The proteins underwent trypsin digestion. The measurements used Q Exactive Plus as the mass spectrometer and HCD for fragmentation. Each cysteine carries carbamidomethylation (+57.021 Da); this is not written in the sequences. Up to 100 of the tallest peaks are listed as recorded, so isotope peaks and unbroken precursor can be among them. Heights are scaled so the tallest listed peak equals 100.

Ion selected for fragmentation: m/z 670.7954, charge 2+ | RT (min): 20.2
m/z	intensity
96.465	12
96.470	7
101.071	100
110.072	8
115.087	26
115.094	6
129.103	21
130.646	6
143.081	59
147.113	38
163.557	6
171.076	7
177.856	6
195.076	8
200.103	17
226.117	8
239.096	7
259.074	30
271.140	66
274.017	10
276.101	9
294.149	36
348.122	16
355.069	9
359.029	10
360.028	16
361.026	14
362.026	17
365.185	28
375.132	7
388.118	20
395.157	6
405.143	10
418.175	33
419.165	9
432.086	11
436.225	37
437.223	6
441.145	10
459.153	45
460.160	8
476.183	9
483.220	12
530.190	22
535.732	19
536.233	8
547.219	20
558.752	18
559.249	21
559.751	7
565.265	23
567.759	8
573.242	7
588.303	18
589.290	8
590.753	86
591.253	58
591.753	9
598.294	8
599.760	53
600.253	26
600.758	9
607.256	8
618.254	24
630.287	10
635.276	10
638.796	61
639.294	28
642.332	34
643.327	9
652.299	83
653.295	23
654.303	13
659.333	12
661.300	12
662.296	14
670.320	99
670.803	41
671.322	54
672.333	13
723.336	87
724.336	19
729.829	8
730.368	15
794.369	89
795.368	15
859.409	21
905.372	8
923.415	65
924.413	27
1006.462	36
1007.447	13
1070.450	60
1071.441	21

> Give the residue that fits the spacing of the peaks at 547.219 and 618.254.
Spacing 71.035 -> alanine (A), residue mass 71.037.

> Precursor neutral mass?
Evaluating 2 × (m/z − 1.00728) gives 1339.576 Da.

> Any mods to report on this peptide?
Yes. Reportable: oxidation on M4 and oxidation on M12.

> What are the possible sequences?
AAQM(ox)EAASEAAM(ox)K (prob. 99%)

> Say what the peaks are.
immonium Q 101.071; a2 115.087; y1-H2O 129.103; b2 143.081; y1 147.113; AQ internal 200.103; b3 271.140; QM(ox) internal 276.101; y2 294.149; M(ox)EA internal 348.122; y3 365.185; QM(ox)E internal 405.143; b4 418.175; y4 436.225; AQM(ox)E internal 476.183; b5-CH4SO 483.220; b5-NH3 530.190; y10++ 535.732; y10++ isotope 536.233; b5 547.219; y5 565.265; y11-CH4SO++ 567.759; y6-CH4SO 588.303; y11-H2O++ 590.753; y11-H2O++ isotope 591.253; y11-H2O++ 2nd isotope 591.753; y11++ 599.760; b6 618.254; y12++ 635.276; parent-CH4SO++ 638.796; parent-CH4SO++ isotope 639.294; y6 652.299; y7-CH4SO 659.333; y7 723.336; y7 isotope 724.336; y8-CH4SO 730.368; y8 794.369; y8 isotope 795.368; b9 905.372; y9 923.415; y9 isotope 924.413; y10 1070.450

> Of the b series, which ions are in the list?
b2, b3, b4, b5, b6 and b9.

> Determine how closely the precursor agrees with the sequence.
A theoretical m/z of 670.7947 puts the error at +1.1 ppm.

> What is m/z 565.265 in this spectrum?
The m/z 565.265 peak is y5, meaning the last 5 residues (EAAMK), charge 1+.

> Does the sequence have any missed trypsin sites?
No site was missed.